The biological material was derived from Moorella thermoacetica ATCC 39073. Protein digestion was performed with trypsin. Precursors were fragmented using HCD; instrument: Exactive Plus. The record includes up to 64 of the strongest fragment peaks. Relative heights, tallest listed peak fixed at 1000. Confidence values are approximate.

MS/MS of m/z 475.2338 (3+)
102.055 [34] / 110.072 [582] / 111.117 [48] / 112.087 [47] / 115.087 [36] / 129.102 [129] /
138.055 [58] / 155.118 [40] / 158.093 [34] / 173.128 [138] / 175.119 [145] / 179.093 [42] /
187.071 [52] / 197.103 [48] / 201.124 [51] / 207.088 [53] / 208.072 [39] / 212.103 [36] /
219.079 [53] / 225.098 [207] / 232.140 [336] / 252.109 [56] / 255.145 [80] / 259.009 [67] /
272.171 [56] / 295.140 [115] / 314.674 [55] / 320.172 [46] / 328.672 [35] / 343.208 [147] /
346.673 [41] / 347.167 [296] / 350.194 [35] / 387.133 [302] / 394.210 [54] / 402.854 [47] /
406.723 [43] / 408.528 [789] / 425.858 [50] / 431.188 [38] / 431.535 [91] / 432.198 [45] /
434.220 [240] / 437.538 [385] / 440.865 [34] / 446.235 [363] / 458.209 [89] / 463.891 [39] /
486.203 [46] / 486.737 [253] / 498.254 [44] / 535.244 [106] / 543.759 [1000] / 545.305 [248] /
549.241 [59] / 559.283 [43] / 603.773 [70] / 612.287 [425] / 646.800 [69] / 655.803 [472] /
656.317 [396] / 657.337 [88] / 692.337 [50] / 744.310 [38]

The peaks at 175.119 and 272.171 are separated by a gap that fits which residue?
It works out to 97.052, which fits proline (P) (residue mass 97.053).

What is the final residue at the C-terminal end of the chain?
R (arginine).

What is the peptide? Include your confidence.
  LSHNC(+57.02)RPSEAPR | almost certain

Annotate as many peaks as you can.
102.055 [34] imm. E / 110.072 [582] imm. H / 111.117 [48] unknown / 112.087 [47] imm. R-NH3 / 115.087 [36] unknown / 129.102 [129] unknown /
138.055 [58] unknown / 155.118 [40] unknown / 158.093 [34] y1-NH3+ / 173.128 [138] a2+ / 175.119 [145] y1+ / 179.093 [42] unknown /
187.071 [52] unknown / 197.103 [48] int(SH-CO) / 201.124 [51] b2+ / 207.088 [53] int(SH-H2O) / 208.072 [39] unknown / 212.103 [36] unknown /
219.079 [53] unknown / 225.098 [207] int(SH) / 232.140 [336] unknown / 252.109 [56] int(HN) / 255.145 [80] y2-NH3+ / 259.009 [67] unknown /
272.171 [56] y2+ / 295.140 [115] unknown / 314.674 [55] unknown / 320.172 [46] b3-H2O+ / 328.672 [35] y6++ / 343.208 [147] y3+ /
346.673 [41] unknown / 347.167 [296] unknown / 350.194 [35] unknown / 387.133 [302] unknown / 394.210 [54] unknown / 402.854 [47] unknown /
406.723 [43] y7++ / 408.528 [789] y10+++ / 425.858 [50] unknown / 431.188 [38] unknown / 431.535 [91] unknown / 432.198 [45] unknown /
434.220 [240] unknown / 437.538 [385] y11+++ / 440.865 [34] unknown / 446.235 [363] unknown / 458.209 [89] unknown / 463.891 [39] unknown /
486.203 [46] unknown / 486.737 [253] y8++ / 498.254 [44] unknown / 535.244 [106] y9-NH3++ / 543.759 [1000] y9++ / 545.305 [248] unknown /
549.241 [59] unknown / 559.283 [43] y5+ / 603.773 [70] y10-NH3++ / 612.287 [425] y10++ / 646.800 [69] y11-H2O++ / 655.803 [472] y11++ /
656.317 [396] unknown / 657.337 [88] unknown / 692.337 [50] unknown / 744.310 [38] unknown